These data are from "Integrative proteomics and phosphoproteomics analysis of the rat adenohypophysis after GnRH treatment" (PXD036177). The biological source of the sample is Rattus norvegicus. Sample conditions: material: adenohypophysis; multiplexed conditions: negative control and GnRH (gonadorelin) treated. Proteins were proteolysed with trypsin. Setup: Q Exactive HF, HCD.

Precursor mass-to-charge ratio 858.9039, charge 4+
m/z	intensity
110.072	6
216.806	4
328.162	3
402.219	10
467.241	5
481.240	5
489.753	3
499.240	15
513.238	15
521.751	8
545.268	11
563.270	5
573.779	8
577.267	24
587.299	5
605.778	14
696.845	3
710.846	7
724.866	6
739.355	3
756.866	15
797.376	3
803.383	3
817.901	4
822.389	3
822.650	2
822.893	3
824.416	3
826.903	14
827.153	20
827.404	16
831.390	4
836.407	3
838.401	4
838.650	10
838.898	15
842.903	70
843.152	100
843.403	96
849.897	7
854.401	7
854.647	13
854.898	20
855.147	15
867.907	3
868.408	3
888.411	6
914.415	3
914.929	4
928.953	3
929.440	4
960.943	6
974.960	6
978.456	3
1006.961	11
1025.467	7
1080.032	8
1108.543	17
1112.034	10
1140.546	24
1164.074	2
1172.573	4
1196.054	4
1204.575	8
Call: [TMT6plex]-GDQGP[Oxidation]MGHQGPIGQEGEP[Oxidation]GRP[Oxidation]GSP[Oxidation]GLP[Oxidation]GMP[Oxidation]GR
Conf.: 0.15
Other contenders: [TMT6plex]-GDQGPM[Oxidation]GHQGPIGQEGEPGRP[Oxidation]GSP[Oxidation]GLP[Oxidation]GM[Oxidation]P[Oxidation]GR (confidence 0.10); [TMT6plex]-GDQGP[Oxidation]MGHQGPIGQEGEP[Oxidation]GRP[Oxidation]GSPGLP[Oxidation]GM[Oxidation]P[Oxidation]GR (confidence 0.05); [TMT6plex]-GDQGP[Oxidation]MGHQGPIGQEGEP[Oxidation]GRP[Oxidation]GSP[Oxidation]GLPGM[Oxidation]P[Oxidation]GR (confidence 0.05)
What each peak is for the leading candidate:
1140.546	y23++
577.267	b9++
854.898	parent-NH3++++ isotope
855.147	parent-NH3++++ 2nd isotope
513.238	b8++
756.866	y15++
605.778	b10++
854.647	parent-NH3++++
1006.961	y20++
1112.034	y22++
402.219	b2
1204.575	y24++
849.897	y17++
1025.467	b8
854.401	parent-H2O++++
710.846	b12++
960.943	b17++
888.411	b7
110.072	Imm-H
587.299	b4
1196.054	y24-NH3++
831.390	b6
868.408	b15++ isotope
803.383	b14++
328.162	y3-NH3
978.456	y19++
867.907	b15++
739.355	b13++
914.415	y18++